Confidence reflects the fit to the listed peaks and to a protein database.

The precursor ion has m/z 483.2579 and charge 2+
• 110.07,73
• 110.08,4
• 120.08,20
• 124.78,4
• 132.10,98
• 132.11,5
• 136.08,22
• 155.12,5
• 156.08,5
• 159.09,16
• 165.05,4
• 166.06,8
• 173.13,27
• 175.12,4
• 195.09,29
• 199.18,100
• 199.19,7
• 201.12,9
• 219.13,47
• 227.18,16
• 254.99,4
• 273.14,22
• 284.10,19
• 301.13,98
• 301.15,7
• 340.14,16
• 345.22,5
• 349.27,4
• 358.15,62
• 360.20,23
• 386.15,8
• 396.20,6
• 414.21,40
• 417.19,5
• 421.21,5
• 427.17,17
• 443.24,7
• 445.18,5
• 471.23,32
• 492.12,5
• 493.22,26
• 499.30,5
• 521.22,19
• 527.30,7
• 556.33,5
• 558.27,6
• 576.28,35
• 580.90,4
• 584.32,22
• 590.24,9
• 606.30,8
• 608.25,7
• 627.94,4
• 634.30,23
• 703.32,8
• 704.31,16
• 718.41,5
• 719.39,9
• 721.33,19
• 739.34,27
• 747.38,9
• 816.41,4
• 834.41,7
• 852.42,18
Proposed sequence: ILYHGYSL (0.99)
PTMs: none | Theoretical neutral mass: 964.5018 Da | Precursor mass error: -0.6 ppm | Intensity explained: 71% | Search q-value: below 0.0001 | Protein: Collagen alpha-1(IV) chain (COL4A1, P02462) | Location: 1466-1473 | Species: Homo sapiens | Observed mass: 964.501 Da | Residues whose order the peaks leave open: none
Fragment ions:
  110.07 H immonium
  132.10 y1
  136.08 Y immonium
  195.09 int. HG
  199.18 a2
  201.12 y2-H2O
  219.13 y2
  227.18 b2
  273.14 int. YH-CO
  301.13 int. YH
  358.15 int. YHG
  414.21 int. LYH
  421.21 y4-H2O
  445.18 int. HGYS
  471.23 int. LYHG
  499.30 a4
  521.22 int. YHGY
  527.30 b4
  556.33 a5
  558.27 y5-H2O
  576.28 y5
  584.32 b5
  719.39 a6
  721.33 y6-H2O
  739.34 y6
  747.38 b6
  816.41 b7-H2O
  834.41 b7
  852.42 y7

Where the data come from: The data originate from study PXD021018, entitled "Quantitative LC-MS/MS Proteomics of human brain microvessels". The material is from Homo sapiens. Sample conditions: material: brain microvessels; extract: tryptic peptides (FASP). Digestion enzyme: trypsin. MS2 spectra: HCD, acquired on Q Exactive HF.